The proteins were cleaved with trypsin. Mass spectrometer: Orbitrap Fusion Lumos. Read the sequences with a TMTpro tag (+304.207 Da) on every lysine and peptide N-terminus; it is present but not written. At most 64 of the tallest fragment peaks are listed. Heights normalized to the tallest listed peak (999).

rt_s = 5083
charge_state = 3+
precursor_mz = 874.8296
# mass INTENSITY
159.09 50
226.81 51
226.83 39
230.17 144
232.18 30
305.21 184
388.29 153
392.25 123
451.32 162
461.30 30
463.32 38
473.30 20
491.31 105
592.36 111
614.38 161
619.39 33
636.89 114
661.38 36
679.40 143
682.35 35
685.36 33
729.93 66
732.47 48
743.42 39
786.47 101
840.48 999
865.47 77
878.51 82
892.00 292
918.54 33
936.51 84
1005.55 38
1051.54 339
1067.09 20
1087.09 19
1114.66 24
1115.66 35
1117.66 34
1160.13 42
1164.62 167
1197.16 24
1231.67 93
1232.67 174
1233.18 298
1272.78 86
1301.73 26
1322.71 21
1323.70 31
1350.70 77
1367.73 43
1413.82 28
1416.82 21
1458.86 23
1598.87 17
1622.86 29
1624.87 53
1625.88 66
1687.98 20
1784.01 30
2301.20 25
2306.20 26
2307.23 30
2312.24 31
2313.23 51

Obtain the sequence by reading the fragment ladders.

Precursor m/z 874.8296, charge 3+, neutral mass 2621.467 Da.

Starting from water plus a proton (19.018), the y series reads from the C-terminus:
y1 451.32: +432.30 = K(+304.21)
y2 614.38: +163.06 = Y
y3 743.42: +129.04 = E
y4 840.48: +97.06 = P
y5 1272.78: +432.30 = K(+304.21)
y6 1458.86: +186.08 = W
Beyond the last y ion, up to the whole peptide (MH+): 1163.61 = a gap (residues unknown)

b ladder as read from the N-terminus, with a proton (1.007) as the base:
b1 392.25: +391.24 = S with the terminal +304.21
b2 491.31: +99.06 = V
b3 592.36: +101.05 = T
b4 679.40: +87.04 = S
b5 865.47: +186.07 = W
b6 936.51: +71.04 = A
b7 1051.54: +115.03 = D
b8 1164.62: +113.08 = L/I
b9 1350.70: +186.08 = W

Spectrum assigned to SVTSWADLWKPEYK (calc. 2621.468 Da). The steps do not tell L from I, so the letters chosen there are not shown by the ladders.

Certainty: 99%
Assignments: y1 451.32, y2 614.38, y3 743.42, y4 840.48, y5 1272.78, y5 2+ 636.89, y6 1458.86, y6 2+ 729.93, y7 2+ 786.47, b1 392.25, b2 491.31, b3 592.36, b4 679.40, b5 865.47, b6 936.51, b7 1051.54, b8 1164.62, b9 1350.70, b10 2+ 892.00, b2-H2O 473.30, b4-H2O 661.38, a2 463.32, a9 1322.71, int WK 619.39, int LWK 732.47, Imm-W 159.09, cleaved tag 305.21, a9 13C 1323.70